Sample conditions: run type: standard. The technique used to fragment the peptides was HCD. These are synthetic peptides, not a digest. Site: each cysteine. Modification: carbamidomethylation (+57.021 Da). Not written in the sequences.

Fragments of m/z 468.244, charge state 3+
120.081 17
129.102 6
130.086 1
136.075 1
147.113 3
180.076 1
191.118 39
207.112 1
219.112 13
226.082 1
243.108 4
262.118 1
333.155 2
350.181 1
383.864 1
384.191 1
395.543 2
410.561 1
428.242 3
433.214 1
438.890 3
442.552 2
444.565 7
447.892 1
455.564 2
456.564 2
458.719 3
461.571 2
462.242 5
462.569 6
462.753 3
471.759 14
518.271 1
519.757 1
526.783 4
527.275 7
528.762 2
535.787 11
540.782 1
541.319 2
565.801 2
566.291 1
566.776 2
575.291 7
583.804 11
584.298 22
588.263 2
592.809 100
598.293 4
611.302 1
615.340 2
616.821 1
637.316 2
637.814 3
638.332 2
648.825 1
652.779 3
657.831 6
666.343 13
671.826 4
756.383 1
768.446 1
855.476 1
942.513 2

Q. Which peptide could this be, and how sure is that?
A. AFNQSSNLTRHK
Confidence: confident

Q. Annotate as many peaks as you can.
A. 592.809 [y10++] | 191.118 [a2] | 584.298 [y10-NH3++] | 120.081 [Imm-F] | 471.759 [y8++] | 666.343 [y11++] | 219.112 [b2] | 583.804 [y10-H2O++] | 535.787 [y9++] | 527.275 [y9-NH3++] | 444.565 [y11+++] | 129.102 [y1-H2O] | 462.569 [precursor-NH3+++] | 657.831 [y11-NH3++] | 462.242 [precursor-H2O+++] | 526.783 [y9-H2O++] | 243.108 [int NQ] | 462.753 [y8-H2O++] | 428.242 [y7++] | 147.113 [y1] | 395.543 [y10+++] | 942.513 [y8] | 541.319 [y4] | 333.155 [b3] | 262.118 [int FN] | 130.086 [y1-NH3] | 768.446 [y6] | 855.476 [y7]